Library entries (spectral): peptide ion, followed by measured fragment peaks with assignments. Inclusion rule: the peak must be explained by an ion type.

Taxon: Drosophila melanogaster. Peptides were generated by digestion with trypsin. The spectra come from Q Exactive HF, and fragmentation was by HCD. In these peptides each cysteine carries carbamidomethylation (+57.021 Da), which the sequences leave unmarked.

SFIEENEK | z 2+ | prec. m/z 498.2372
| 207.113 | 100 | "a2",
| 86.097 | 36 | "imm L/I",
| 761.368 | 32 | "y6",
| 648.283 | 27 | "y5",
| 235.108 | 22 | "b2",
| 120.081 | 16 | "imm F",
| 519.241 | 12 | "y4",
| 390.198 | 9 | "y3",
| 129.102 | 8 | "y1-H2O",
| 147.113 | 8 | "y1",
| 630.272 | 6 | "y5-H2O",
| 87.056 | 5 | "imm N",
| 243.134 | 5 | "int IE",
| 84.082 | 5 | "imm K-NH3",
| 215.139 | 4 | "int IE-CO",
| 501.231 | 4 | "y4-H2O",
| 244.093 | 4 | "int EN",
| 276.156 | 3 | "y2",
| 355.125 | 3 | "int EEN-H2O",
| 130.087 | 3 | "y1-NH3",
| 102.055 | 3 | "imm E",
| 258.145 | 3 | "y2-H2O",
| 373.134 | 2 | "int EEN",
| 226.082 | 2 | "int EN-H2O",
| 381.187 | 2 | "y6 2+",
| 744.340 | 1 | "y6-NH3",
| 84.045 | 1 | "imm E-H2O",
| 486.219 | 1 | "int IEEN"
Est. probability: 0.99

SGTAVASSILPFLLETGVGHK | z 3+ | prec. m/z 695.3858
| 1197.666 | 100 | "y11",
| 299.137 | 58 | "b4-H2O",
| 228.098 | 42 | "b3-H2O",
| 599.335 | 29 | "y11 2+",
| 840.459 | 24 | "y8",
| 727.375 | 21 | "y7",
| 598.330 | 18 | "y6",
| 246.109 | 15 | "b3",
| 245.128 | 10 | "int PF",
| 1179.648 | 9 | "y11-H2O",
| 1310.742 | 8 | "y12",
| 171.113 | 7 | "int AV",
| 317.147 | 7 | "b4",
| 217.133 | 6 | "int PF-CO",
| 159.076 | 6 | "int GT",
| 953.541 | 5 | "y9",
| 440.257 | 5 | "y4",
| 709.370 | 5 | "y7-H2O",
| 284.172 | 5 | "y2",
| 173.093 | 5 | "int TA",
| 201.125 | 4 | "int SI"
Est. probability: 0.99

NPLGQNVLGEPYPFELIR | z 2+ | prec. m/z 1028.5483
| 1034.564 | 100 | "y8",
| 1220.621 | 68 | "y10",
| 1333.725 | 57 | "y11",
| 1731.892 | 36 | "y15",
| 396.224 | 25 | "int PLGQ",
| 325.187 | 25 | "b3",
| 308.160 | 15 | "b3-NH3",
| 774.443 | 14 | "y6",
| 1163.620 | 13 | "y9",
| 723.380 | 12 | "b7",
| 175.119 | 12 | "y1",
| 212.103 | 11 | "b2",
| 1432.760 | 11 | "y12",
| 1546.818 | 9 | "y13",
| 307.175 | 8 | "b3-H2O"
Est. probability: 0.99

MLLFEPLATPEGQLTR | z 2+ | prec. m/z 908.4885
| 1182.650 | 100 | "y11",
| 245.132 | 35 | "b2",
| 800.427 | 34 | "y7",
| 358.217 | 21 | "b3",
| 901.475 | 19 | "y8",
| 217.138 | 19 | "a2",
| 972.515 | 18 | "y9",
| 1311.691 | 16 | "y12",
| 277.120 | 11 | "int FE",
| 1085.594 | 9 | "y10",
| 261.161 | 9 | "int LF",
| 574.329 | 8 | "y5",
| 175.119 | 8 | "y1",
| 233.166 | 4 | "int LF-CO",
| 282.182 | 3 | "int PLA",
| 211.145 | 3 | "int PL",
| 227.175 | 3 | "int LL",
| 390.206 | 3 | "int LFE",
| 183.150 | 3 | "int PL-CO",
| 591.830 | 2 | "y11 2+",
| 1293.679 | 2 | "y12-H2O",
| 374.169 | 2 | "int FEP"
Est. probability: 0.99

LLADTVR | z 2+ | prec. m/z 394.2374
| 86.097 | 100 | "imm L/I",
| 199.181 | 30 | "a2",
| 561.300 | 18 | "y5",
| 72.082 | 11 | "imm V",
| 375.235 | 10 | "y3",
| 175.119 | 9 | "y1",
| 227.176 | 7 | "b2",
| 490.263 | 4 | "y4",
| 274.187 | 3 | "y2",
| 257.161 | 2 | "y2-NH3",
| 674.385 | 1 | "y6"
Est. probability: 0.99